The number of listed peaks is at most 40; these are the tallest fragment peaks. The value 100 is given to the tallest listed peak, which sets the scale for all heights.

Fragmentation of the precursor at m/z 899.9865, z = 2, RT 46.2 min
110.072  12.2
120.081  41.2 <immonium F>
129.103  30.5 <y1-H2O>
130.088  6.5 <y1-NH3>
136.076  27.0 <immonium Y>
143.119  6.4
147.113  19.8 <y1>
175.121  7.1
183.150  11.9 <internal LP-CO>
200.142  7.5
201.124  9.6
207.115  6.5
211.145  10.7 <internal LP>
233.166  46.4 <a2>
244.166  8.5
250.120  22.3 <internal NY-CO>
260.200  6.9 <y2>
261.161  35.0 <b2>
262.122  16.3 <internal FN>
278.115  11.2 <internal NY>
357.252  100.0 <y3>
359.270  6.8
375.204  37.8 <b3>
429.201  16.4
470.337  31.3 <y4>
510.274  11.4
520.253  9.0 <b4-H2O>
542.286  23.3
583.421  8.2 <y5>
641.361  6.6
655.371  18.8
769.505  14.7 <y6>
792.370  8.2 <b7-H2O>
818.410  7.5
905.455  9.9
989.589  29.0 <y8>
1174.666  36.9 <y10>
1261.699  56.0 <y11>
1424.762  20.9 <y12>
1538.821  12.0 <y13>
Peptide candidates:
1. LFNYSGQGYWLLPLK [very high]
PTMs: none
Molecular formula: C89H127N19O21
Calculated monoisotopic mass: 1797.9454 Da
Mass error: +7.3 ppm
Bond coverage: 11 of 14
Observed mass: 1797.958 Da

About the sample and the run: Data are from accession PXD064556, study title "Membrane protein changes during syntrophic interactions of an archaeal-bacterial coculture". Species in the dataset: Nitratidesulfovibrio vulgaris str. Hildenborough and Methanococcus maripaludis S2. Recorded for this sample: material: whole cells; medium: CCMA medium, anaerobic, 37 °C; time: stationary phase. The digest was prepared with trypsin. For these measurements the instrument was Orbitrap Exploris 480 and fragmentation was done by HCD.